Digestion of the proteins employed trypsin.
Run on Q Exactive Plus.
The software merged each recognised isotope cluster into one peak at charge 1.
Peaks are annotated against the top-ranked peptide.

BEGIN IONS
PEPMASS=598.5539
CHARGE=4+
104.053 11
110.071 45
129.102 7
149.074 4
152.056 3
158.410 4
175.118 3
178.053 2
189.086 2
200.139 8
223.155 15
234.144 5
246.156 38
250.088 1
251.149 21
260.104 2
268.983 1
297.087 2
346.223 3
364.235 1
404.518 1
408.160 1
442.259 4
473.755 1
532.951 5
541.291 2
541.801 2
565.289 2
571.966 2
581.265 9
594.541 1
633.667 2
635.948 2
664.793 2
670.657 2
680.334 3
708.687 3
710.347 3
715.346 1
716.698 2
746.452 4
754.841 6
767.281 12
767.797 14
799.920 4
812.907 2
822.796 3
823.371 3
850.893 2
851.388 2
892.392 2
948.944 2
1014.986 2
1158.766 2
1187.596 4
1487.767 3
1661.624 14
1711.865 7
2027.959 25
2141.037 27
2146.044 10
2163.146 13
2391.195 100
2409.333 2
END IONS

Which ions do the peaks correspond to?
y1 +R 175.118, y2 +A 246.156, y5 +GYD 581.265, y6 +V 680.334, y13++ 754.841, y14++ +H 823.371, y18 2027.959, y19 +L 2141.037, b2 +HL 251.149, b3 +L 364.235, b7 746.452, b8++ +H 442.259, b13 1487.767, b14++ +H 812.907, b15 +S 1711.865, b19 2146.044, y12-NH3++ 664.793, b3-H2O 346.223, a2 223.155, prec 2391.195, H immonium 110.071

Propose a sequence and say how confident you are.
HLLPSVVHYQQQGHSVGYDAR (prob. 99%)

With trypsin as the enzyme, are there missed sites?
Count: 0.